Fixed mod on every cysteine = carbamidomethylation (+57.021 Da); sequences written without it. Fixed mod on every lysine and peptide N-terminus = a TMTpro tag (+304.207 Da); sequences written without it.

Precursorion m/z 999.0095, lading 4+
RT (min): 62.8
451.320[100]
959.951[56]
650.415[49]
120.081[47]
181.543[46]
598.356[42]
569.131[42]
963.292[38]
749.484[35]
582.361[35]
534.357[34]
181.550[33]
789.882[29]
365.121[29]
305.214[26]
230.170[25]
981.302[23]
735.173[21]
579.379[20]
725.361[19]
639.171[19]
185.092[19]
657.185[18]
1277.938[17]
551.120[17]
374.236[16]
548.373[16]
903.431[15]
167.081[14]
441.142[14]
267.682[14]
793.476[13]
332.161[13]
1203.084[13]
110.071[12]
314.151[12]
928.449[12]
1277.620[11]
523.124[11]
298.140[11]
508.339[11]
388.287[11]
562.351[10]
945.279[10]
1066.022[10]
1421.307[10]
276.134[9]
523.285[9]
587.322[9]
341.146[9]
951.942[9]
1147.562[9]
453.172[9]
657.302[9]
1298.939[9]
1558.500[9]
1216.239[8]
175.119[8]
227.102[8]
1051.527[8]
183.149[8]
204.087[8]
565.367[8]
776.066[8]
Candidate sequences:
1. FILDGWHEM[Oxidation]EPENPLFQPSPSMNNLVAQK: good
Modifications: oxidation on M9
Calculated monoisotopic mass: 3992.0098 Da
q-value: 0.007
From protein: Hydroxyacyl-coenzyme A dehydrogenase, mitochondrial (Hadh, Q61425)
Protein's organism: Mus musculus
Precursor neutral mass: 3992.009 Da
Order not shown by the fragments: F1-I2, L3-D4, G5-H7, E8-M9, P11-N13, P14-L25
Peak labels:
immonium H 110.07
immonium F 120.08
tag ion 305.21
PEN internal 341.15
y1 451.32
y2-NH3 562.35
b2 565.37
y2 579.38
b7(2+) 587.32
y3 650.42
PSMNNL internal 657.30
b9(2+) 725.36
y4 749.48
b10(2+) 789.88
b4 793.48
b13(2+) 959.95

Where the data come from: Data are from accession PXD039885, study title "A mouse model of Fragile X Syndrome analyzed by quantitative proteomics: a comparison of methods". The sample derives from Mus musculus. Experimental condition: material: cerebellum; tmt mix: wild type and Fmr1 knockout. Digested with trypsin. MS2 spectra: HCD, acquired on Orbitrap Eclipse.